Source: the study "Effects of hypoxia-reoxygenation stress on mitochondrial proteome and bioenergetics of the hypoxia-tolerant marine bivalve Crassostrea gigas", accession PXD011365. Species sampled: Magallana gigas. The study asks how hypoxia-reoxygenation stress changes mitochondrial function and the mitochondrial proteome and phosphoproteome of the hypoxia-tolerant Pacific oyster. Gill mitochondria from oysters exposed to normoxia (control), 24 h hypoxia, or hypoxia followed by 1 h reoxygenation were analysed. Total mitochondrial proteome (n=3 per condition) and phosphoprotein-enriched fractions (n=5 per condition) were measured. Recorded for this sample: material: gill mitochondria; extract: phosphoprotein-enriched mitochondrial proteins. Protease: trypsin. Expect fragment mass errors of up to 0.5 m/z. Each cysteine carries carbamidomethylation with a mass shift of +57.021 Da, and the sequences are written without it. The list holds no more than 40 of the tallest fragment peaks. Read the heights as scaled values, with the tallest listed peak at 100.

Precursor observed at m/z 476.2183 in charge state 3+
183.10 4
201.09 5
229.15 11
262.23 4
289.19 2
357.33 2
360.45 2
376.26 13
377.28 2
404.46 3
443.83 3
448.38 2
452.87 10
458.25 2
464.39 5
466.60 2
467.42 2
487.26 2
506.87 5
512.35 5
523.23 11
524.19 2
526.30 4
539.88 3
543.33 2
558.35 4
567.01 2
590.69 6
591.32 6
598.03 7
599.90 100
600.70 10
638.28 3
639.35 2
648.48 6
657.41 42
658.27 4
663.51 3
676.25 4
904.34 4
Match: LDWKDMDFSNR (secure)
Modified residues: none | Formula: C62H91N17O20S | Matched intensity: 73% | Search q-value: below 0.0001 | Observed mass: 1425.633 Da
Fragment annotation: 289.19 y2, 376.26 y3, 523.23 y4, 262.23 y4++, 638.28 y5, 506.87 y8++, 599.90 y9++, 657.41 y10++, 229.15 b2, 543.33 b4, 904.34 b7, 452.87 b7++, 590.69 y9-H2O++, 201.09 a2, 377.28 y3 13C, 524.19 y4 13C, 639.35 y5 13C